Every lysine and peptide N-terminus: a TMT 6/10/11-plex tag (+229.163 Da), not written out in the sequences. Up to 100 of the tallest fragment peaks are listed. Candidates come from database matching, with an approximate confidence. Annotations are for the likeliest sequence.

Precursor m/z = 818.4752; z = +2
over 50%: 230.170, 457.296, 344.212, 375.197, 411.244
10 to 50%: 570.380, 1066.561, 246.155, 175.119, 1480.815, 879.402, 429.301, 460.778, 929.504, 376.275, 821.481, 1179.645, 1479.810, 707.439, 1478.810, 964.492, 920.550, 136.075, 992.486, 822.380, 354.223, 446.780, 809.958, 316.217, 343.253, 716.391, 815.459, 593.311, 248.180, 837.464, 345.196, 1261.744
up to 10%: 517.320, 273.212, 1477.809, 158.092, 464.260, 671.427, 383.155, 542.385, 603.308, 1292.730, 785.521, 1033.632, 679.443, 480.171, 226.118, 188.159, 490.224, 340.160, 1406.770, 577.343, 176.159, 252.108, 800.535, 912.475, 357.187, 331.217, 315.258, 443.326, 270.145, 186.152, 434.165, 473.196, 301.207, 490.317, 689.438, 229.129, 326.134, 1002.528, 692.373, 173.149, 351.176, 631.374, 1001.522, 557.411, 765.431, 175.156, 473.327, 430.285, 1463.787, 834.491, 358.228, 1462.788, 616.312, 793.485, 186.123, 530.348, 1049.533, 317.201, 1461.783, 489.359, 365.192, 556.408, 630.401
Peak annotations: 230.170 (intact tag), 457.296 (b(2)), 344.212 (b(1)), 375.197 (y(3)), 570.380 (b(3)), 1066.561 (y(9)), 246.155 (y(2)), 175.119 (y(1)), 429.301 (a(2)), 460.778 (b(6)^2+), 929.504 (y(8)), 821.481 (b(5)), 1179.645 (y(10)), 707.439 (b(4)), 920.550 (b(6)), 809.958 (prec-NH3^2+), 316.217 (a(1)), 716.391 (y(6)), 815.459 (y(7)), 1261.744 (b(9)), 517.320 (b(7)^2+), 158.092 (y(1)-NH3), 464.260 (int. LHNV), 542.385 (a(3)), 603.308 (y(5)), 1292.730 (y(11)), 1033.632 (b(7)), 679.443 (a(4)), 490.224 (y(4)), 252.108 (int. HN), 912.475 (y(8)-NH3), 357.187 (y(3)-H2O), 473.196 (y(4)-NH3), 229.129 (y(2)-NH3), 351.176 (int. HNV), 631.374 (b(9)^2+), 793.485 (a(5)), 1049.533 (y(9)-NH3), 365.192 (int. LHN)
Likeliest peptide: NLLHNVLLDEAR
Chance of being right: 0.99
Modifications: only the fixed ones; Monoisotopic mass: 1634.9307 Da; Precursor error: +3.1 ppm; Matched intensity: 59%; Bond coverage: 11 of 11; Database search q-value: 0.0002; Protein's organism: Drosophila melanogaster; Neutral mass: 1634.936 Da; Order not shown by the fragments: none

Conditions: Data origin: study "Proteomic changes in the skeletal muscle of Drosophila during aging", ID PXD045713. Sample species: Drosophila melanogaster. Sample details: run type: fraction series; strain: w1118; material: thorax (skeletal muscle), male; mixed conditions: age 1 week and 8 weeks; fraction: 2. The protein sample was treated with trypsin for digestion. The instrument in this experiment was Orbitrap Fusion; ions were fragmented by HCD.